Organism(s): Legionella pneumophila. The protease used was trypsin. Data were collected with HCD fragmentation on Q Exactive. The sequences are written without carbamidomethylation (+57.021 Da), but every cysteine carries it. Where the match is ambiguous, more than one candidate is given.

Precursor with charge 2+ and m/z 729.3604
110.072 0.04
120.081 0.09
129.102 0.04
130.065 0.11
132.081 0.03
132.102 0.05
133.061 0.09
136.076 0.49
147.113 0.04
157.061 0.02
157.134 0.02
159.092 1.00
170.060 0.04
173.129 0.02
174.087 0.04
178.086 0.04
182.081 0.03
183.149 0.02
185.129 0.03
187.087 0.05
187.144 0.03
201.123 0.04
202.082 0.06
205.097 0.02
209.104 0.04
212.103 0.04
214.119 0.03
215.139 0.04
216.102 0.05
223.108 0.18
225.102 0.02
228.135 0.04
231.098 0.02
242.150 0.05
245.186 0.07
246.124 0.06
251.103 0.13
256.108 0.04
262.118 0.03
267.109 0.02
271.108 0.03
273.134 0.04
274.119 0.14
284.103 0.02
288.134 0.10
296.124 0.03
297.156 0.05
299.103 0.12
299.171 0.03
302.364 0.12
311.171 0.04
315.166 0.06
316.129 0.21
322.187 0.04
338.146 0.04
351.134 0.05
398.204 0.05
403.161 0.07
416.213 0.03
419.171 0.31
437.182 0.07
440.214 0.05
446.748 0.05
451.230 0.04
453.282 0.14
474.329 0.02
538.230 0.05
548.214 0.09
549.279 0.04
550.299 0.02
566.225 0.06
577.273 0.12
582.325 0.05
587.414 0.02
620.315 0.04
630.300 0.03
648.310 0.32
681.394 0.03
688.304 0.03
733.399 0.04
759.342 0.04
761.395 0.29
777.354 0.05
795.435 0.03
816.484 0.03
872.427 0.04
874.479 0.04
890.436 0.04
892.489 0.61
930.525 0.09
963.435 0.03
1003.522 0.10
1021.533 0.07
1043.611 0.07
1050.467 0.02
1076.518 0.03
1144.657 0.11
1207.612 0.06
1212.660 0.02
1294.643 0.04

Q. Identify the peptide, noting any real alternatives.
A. YSWEPNVEHALL
Certainty: 0.99

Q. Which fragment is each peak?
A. 159.092 -> immonium W; 892.489 -> y8; 136.076 -> immonium Y; 648.310 -> internal PNVEHA; 419.171 -> b3-H2O; 316.129 -> internal WE; 223.108 -> a2; 453.282 -> y4; 274.119 -> internal SW; 251.103 -> b2; 577.273 -> internal PNVEH; 288.134 -> internal WE-CO; 1003.522 -> y9-H2O; 548.214 -> b4-H2O; 437.182 -> b3; 1021.533 -> y9; 403.161 -> internal SWE; 245.186 -> y2; 246.124 -> internal SW-CO; 566.225 -> b4; 1207.612 -> y10; 582.325 -> y5; 132.102 -> y1; 446.748 -> y8(2+); 538.230 -> a4; 440.214 -> internal EPNV; 209.104 -> internal HA; 311.171 -> internal PNV; 874.479 -> y8-H2O; 338.146 -> internal EHA; 110.072 -> immonium H; 212.103 -> internal PN; 1294.643 -> y11; 256.108 -> internal SW-H2O; 322.187 -> internal HAL; 451.230 -> internal EHAL; 214.119 -> internal NV; 185.129 -> internal AL; 795.435 -> y7; 681.394 -> y6; 267.109 -> internal EH; 157.134 -> internal AL-CO

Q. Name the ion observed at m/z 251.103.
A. Identity of m/z 251.103: b2 - the first 2 residues (YS), charge 1+.